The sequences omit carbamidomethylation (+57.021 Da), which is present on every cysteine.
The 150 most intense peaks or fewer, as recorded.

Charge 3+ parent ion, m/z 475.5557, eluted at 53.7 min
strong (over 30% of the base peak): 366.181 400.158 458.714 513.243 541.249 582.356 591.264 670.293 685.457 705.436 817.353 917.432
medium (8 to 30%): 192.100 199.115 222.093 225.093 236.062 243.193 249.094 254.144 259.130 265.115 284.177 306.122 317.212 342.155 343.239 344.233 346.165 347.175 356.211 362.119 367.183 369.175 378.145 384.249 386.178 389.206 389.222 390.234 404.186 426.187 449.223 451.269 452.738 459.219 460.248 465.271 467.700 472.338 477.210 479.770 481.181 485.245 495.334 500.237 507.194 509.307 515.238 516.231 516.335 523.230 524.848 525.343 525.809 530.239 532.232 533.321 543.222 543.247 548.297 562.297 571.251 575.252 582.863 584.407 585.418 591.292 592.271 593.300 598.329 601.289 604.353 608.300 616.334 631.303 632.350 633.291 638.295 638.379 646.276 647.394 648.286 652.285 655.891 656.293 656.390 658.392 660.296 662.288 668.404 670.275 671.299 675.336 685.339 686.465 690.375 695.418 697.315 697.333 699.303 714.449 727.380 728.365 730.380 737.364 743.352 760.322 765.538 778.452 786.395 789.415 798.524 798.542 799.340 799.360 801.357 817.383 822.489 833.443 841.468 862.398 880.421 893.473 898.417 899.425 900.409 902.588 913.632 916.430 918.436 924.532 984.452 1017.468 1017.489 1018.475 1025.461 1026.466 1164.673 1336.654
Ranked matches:
1. IMYTVFEHTFH (confidence 0.99)
PTMs: none
Precursor error: -9.9 ppm
Share of listed intensity explained: 22%
Backbone bonds with an ion: 7 of 10
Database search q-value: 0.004
Species: Homo sapiens
Order not shown by the fragments: M2-Y3, T9-H11
Ions assigned: 386.178: y3-H2O; 404.186: y3; 458.714: y7++; 459.219: y7++ iso1; 500.237: y8-H2O++; 513.243: internal VFEH; 523.230: y4-H2O; 541.249: y4; 608.300: b5; 652.285: y5-H2O; 656.293: y10++; 670.293: y5; 671.299: y5 iso1; 737.364: b6-H2O; 799.360: y6-H2O; 817.353: y6; 898.417: y7-H2O; 899.425: y7-H2O iso1; 916.430: y7; 1017.468: y8; 1018.475: y8 iso1

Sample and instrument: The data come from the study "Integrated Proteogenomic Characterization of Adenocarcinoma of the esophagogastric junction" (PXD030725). Sample origin: Homo sapiens. Sample details: material: esophagogastric junction tissue. The digestion used trypsin. Instrument for these spectra: autoflex.